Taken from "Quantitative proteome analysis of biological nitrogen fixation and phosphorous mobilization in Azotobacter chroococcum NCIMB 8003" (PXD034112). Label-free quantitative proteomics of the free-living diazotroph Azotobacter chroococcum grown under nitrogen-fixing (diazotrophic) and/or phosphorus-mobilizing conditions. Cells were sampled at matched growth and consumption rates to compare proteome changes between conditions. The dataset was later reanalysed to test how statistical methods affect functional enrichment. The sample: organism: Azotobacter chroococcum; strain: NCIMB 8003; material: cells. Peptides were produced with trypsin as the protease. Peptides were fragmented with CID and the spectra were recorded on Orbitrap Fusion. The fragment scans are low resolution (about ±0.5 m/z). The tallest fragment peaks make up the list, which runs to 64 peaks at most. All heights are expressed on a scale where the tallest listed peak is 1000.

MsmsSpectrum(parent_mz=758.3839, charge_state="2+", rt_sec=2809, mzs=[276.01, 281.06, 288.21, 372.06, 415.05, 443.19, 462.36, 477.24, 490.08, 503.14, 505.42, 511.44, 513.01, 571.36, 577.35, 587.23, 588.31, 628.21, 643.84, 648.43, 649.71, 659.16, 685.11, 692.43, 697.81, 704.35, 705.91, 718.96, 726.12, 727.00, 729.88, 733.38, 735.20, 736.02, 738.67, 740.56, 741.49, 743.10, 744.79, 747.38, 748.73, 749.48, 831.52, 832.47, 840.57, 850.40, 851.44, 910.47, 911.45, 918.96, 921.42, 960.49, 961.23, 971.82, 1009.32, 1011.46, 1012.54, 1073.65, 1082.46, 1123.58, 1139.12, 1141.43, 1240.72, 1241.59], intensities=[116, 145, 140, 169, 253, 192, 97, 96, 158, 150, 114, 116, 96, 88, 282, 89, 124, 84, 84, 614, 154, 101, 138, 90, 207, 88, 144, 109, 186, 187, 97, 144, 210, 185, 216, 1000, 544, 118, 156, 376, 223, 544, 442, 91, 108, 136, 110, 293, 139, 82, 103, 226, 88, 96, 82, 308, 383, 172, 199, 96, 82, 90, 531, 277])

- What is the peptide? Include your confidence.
  FQGTATYVASDSLR, very high, 99%

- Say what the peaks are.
  276.01 b2, 288.21 y2, 477.24 a5, 490.08 y4, 505.42 b5, 577.35 y5, 588.31 b6-H2O, 648.43 y6, 685.11 y13 2+, 747.38 y7, 749.48 p-H2O 2+, 850.40 b8-H2O, 910.47 y8, 911.45 y8 13C, 921.42 b9-H2O, 1011.46 y9, 1082.46 y10, 1123.58 b11-H2O, 1141.43 b11, 1240.72 y12, 1241.59 y12 13C